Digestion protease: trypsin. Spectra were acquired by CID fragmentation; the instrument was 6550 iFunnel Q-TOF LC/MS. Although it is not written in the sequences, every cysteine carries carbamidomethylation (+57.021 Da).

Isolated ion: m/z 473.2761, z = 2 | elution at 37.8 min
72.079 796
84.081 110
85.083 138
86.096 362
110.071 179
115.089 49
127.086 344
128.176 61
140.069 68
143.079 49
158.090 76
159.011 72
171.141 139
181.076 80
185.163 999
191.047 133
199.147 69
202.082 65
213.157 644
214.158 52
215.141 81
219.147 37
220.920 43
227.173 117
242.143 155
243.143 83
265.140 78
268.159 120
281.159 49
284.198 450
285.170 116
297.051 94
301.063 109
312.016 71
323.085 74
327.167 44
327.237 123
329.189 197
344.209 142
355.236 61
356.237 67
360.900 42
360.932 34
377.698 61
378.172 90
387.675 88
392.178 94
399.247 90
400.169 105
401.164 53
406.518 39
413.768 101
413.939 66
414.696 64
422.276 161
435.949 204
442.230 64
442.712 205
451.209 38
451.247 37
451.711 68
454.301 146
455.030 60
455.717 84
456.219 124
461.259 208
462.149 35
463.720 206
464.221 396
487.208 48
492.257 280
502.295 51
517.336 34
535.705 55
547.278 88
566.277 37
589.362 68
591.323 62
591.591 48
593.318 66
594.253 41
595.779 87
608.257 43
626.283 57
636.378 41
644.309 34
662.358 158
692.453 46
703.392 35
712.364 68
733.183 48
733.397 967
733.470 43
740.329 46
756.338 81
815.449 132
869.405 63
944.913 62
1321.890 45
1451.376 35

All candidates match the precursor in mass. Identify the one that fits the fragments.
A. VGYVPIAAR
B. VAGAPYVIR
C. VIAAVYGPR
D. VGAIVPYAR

Result: C, VIAAVYGPR.

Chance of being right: 90%
What each peak is: immonium V (72.079), immonium L/I (86.096), internal AA (143.079), y1-NH3 (158.090), a2 (185.163), b2 (213.157), b3 (284.198), a4 (327.237), y3 (329.189), b4 (355.236), b5 (454.301), y4 (492.257), y5 (591.323), y6 (662.358), y7 (733.397)